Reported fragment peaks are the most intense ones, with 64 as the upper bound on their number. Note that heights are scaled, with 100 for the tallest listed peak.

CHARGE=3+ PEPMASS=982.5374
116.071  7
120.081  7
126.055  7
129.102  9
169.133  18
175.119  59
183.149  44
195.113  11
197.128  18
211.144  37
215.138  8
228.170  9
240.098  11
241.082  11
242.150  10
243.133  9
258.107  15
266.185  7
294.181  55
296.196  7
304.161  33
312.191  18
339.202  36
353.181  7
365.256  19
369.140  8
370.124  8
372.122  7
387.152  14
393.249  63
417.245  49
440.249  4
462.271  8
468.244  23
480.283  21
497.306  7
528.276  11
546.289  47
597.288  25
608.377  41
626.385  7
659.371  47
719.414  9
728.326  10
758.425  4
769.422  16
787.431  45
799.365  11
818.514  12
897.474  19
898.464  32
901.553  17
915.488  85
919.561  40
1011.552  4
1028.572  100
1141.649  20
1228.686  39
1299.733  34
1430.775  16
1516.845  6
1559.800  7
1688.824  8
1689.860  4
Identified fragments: 169.133 internal PV-CO, 175.119 y_1, 183.149 internal PL-CO, 195.113 b_2, 197.128 internal PV, 211.144 internal PL, 215.138 internal LT, 240.098 internal QE-H2O, 242.150 internal LQ, 243.133 internal IE, 258.107 internal QE, 266.185 a_3, 294.181 b_3, 296.196 internal PVV, 304.161 y_2, 312.191 internal PLT, 339.202 internal PLQ, 365.256 a_4, 369.140 internal QEE-H2O, 387.152 internal QEE, 393.249 b_4, 417.245 y_3, 440.249 internal TPLQ, 462.271 b_5-H2O, 468.244 internal PLQE, 480.283 b_5, 528.276 y_4-H2O, 546.289 y_4, 597.288 internal PLQEE, 608.377 b_6, 659.371 y_5, 728.326 internal PLQEEM, 758.425 b_14²⁺, 769.422 y_6-H2O, 787.431 y_6, 818.514 b_8, 897.474 y_7-H2O, 898.464 y_7-NH3, 901.553 b_9-H2O, 915.488 y_7, 919.561 b_9, 1011.552 y_8-NH3, 1028.572 y_8, 1141.649 y_9, 1228.686 y_10, 1299.733 y_11, 1430.775 y_12, 1559.800 y_13
Interpretation: PPVVSKPLTPLQEEMASLLQQIEIER - very strong, 99%
Mods: none | Molecular formula: C131H221N33O41S | Mass error: -1.3 ppm | Intensity explained: 91% | Cleavages seen: 20 of 25 | Source protein: Large ribosomal subunit protein mL46 (MRPL46, Q9H2W6) | Protein's organism: Homo sapiens | Observed mass: 2944.590 Da | Residues whose order the peaks leave open: P7-L8, P10-E13

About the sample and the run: Biological source: Homo sapiens. The digesting enzyme was trypsin. Ions fragmented via HCD.